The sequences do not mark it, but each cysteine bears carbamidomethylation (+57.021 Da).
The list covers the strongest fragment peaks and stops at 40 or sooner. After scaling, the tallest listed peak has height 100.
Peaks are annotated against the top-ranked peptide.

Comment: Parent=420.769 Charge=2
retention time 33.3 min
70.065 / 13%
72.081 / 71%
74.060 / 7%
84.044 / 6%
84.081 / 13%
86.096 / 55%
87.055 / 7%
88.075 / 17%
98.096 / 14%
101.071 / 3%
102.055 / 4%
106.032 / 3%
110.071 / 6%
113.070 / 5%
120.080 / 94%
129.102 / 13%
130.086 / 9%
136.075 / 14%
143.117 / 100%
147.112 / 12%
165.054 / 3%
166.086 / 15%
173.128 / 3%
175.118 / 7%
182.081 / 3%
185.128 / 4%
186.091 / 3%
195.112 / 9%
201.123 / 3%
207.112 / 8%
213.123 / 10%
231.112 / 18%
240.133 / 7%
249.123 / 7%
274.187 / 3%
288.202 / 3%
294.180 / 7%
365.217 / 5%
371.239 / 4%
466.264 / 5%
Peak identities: no assignments
First choice: unknown
Precursor neutral mass: 839.523 Da

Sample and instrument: Runs compare knockout and wild-type samples across two acquisition batches. The later batch pairs liver and lung samples from individual knockout and wild-type animals; the earlier batch splits samples into H and L groups. The sample: genotype: wild type. Digestion protease: trypsin. Fragmentation: HCD.